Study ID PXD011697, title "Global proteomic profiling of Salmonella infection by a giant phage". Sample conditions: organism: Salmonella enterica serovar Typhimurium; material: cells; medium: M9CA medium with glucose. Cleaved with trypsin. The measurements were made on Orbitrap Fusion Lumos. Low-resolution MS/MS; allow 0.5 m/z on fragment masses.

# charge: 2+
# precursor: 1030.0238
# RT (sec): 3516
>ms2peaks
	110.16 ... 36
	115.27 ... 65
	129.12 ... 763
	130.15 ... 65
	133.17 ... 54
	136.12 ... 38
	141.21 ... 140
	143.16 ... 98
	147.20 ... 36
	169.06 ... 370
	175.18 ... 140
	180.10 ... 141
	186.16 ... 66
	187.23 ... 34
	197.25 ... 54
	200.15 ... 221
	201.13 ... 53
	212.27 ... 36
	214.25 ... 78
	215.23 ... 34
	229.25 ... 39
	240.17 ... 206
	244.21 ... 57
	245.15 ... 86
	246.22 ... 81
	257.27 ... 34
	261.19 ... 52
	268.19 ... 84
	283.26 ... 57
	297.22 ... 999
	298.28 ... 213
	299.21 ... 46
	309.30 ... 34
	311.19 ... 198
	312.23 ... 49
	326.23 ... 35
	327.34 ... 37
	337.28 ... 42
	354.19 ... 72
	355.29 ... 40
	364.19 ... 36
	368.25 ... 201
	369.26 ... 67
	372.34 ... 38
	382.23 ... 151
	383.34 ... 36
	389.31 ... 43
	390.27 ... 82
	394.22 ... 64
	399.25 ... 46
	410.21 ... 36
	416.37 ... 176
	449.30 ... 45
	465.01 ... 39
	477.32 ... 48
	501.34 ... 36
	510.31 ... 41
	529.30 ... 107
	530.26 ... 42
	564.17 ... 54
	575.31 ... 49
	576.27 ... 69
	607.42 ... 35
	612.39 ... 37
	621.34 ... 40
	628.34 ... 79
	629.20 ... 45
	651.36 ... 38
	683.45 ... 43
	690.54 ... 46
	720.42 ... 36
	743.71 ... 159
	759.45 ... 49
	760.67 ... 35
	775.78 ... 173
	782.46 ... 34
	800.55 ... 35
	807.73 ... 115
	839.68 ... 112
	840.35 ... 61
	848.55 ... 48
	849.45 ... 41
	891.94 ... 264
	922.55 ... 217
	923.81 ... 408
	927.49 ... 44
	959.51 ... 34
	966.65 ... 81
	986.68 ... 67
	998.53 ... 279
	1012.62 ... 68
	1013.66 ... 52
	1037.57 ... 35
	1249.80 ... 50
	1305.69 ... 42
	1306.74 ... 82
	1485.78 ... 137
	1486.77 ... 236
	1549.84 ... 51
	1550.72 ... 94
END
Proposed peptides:
#1 AAAPAKPM(+15.99)GPNDYMVIGLAR - 99%
Chemical formula: C90H147N25O26S2
Explained intensity: 27%
Bonds covered: 15 of 19
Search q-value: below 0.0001
Neutral mass: 2058.033 Da
Residues the ladder does not order: G9-N11, G17-L18
Labelled peaks:
Y immonium	136.12
b(2)	143.16
y(1)	175.18
a(3)	186.16
b(3)	214.25
y(2)-NH3	229.25
y(2)	246.22
a(4)	283.26
b(4)	311.19
a(5)	354.19
b(5)-H2O	364.19
b(5)	382.23
b(5) 13C	383.34
y(4)-NH3	399.25
y(4)	416.37
b(6)	510.31
y(5)	529.30
y(5) 13C	530.26
b(7)	607.42
y(6)	628.34
y(7)	759.45
y(14)^2	775.78
y(15)^2	839.68
y(8)	922.55
y(17)^2	923.81
y(9)	1037.57
y(12)	1305.69
y(14)	1549.84